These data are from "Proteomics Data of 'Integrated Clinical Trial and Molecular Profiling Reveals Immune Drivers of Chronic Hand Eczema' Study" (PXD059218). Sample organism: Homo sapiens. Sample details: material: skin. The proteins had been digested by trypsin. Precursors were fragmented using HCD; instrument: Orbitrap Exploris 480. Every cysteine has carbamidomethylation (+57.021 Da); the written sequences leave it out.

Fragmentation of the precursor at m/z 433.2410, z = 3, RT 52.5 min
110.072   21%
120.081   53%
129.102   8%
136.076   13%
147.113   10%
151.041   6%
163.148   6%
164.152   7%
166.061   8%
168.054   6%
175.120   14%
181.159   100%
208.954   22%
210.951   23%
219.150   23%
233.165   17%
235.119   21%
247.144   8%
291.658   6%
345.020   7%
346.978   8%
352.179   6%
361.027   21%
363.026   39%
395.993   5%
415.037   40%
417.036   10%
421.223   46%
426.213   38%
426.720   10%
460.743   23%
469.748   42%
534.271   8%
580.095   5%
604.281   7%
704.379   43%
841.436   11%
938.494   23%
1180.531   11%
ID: VFIPHGLIMDR
Match confidence: almost certain
PTMs: none
Formula: C60H96N16O14S
Share of listed intensity explained: 43%
Cleavages seen: 6 of 10
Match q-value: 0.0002
Protein's organism: Homo sapiens
Residues the ladder does not order: V1-F2, G6-L7, I8-D10
Fragment annotation: 110.072 -> immonium H, 120.081 -> immonium F, 175.120 -> y1, 219.150 -> a2, 235.119 -> PH internal, 247.144 -> b2, 421.223 -> y7++, 460.743 -> y8-H2O++, 469.748 -> y8++, 534.271 -> y4, 704.379 -> y6, 841.436 -> y7, 938.494 -> y8